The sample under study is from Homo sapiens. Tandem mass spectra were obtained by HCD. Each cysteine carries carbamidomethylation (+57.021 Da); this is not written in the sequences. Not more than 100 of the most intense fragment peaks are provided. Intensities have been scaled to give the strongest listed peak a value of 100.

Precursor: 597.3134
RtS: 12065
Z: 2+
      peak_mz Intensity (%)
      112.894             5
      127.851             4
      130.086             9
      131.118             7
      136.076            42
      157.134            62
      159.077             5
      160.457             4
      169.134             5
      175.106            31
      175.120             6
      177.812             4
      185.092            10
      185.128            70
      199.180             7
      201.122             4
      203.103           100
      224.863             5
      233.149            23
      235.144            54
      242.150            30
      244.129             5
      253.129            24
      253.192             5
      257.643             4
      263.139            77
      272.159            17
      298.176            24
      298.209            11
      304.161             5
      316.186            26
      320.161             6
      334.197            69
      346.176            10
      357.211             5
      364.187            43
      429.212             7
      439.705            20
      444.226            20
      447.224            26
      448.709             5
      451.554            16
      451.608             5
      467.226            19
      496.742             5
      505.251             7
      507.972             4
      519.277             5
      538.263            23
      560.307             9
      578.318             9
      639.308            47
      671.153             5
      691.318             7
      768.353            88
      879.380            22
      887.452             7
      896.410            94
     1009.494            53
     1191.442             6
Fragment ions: Imm-Y = 136.076 | a2 = 157.134 | y1 = 175.120 | b2 = 185.128 | int LQ = 242.150 | b3 = 298.209 | y2 = 304.161 | y5++ = 320.161 | y7-H2O++ = 439.705 | y7++ = 448.709 | y3 = 467.226 | y8-NH3++ = 496.742 | y8++ = 505.251 | y4 = 538.263 | y5 = 639.308 | y6 = 768.353 | y7-NH3 = 879.380 | y7 = 896.410 | y8 = 1009.494
Candidate peptides:
1. ALLQETAYER, probability 99%
PTMs: none
Molecular formula: C52H84N14O18
Precursor mass error: +2.9 ppm
Intensity explained: 46%
Cleavages seen: 8 of 9
Species: Homo sapiens
Precursor neutral mass: 1192.612 Da
Order taken from the database: A1-L2